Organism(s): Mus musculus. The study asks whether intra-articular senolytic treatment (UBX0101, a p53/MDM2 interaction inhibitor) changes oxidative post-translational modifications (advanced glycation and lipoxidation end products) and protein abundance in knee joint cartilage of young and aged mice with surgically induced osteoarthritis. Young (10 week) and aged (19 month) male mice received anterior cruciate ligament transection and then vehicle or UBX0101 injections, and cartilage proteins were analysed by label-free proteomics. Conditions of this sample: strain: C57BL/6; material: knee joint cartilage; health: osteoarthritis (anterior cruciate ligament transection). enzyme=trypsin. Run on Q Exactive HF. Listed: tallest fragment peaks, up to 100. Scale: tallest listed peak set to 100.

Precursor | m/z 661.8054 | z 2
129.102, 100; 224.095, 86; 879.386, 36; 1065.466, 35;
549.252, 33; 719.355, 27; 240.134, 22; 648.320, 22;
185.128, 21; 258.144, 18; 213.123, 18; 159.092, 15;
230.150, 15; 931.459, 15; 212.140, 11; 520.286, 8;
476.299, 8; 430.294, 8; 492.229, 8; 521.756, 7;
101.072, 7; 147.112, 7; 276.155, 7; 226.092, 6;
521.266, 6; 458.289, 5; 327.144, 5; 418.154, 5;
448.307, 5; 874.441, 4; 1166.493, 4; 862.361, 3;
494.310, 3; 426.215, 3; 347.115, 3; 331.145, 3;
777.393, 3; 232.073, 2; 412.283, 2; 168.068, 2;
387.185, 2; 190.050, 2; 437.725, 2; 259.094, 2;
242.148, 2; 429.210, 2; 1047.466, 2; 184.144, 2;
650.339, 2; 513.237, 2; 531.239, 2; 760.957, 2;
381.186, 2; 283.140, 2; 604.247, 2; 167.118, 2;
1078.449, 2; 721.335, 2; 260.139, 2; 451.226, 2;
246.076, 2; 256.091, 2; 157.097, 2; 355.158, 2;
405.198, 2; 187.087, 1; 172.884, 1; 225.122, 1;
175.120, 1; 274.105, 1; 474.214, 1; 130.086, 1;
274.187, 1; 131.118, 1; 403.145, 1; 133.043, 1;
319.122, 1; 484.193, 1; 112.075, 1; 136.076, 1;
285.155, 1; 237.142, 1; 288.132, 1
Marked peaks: 129.102 a1; 130.086 y1-NH3; 133.043 immonium C(cam); 147.112 y1; 157.097 b1; 159.092 immonium W; 230.150 a2; 232.073 int C(+57.02)A; 240.134 b2-H2O; 256.091 int GSE-H2O; 258.144 b2; 259.094 int EE; 260.139 int TW-CO; 274.105 int GSE; 276.155 y2; 288.132 int TW; 319.122 int WC(+57.02)-CO; 331.145 int C(+57.02)AV; 347.115 int WC(+57.02); 387.185 y3-H2O; 403.145 int GSEE; 405.198 y3; 418.154 int WC(+57.02)A; 426.215 b3-H2O; 474.214 y4-H2O; 492.229 y4; 531.239 y5-H2O; 549.252 y5; 648.320 y6; 719.355 y7; 862.361 y8-NH3; 879.386 y8; 1065.466 y9
Proposed sequence: (+57.02)-VTWC(+57.02)AVGSEEK
Estimated probability: 90%
Could also be: -
Chemical formula: C56H87N15O20S
Precursor mass error: -0.8 ppm
Explained intensity: 58%
Cleavages seen: 10 of 10
Protein: Lactotransferrin (Ltf, P08071)
Protein's organism: Mus musculus
Measured neutral mass: 1321.596 Da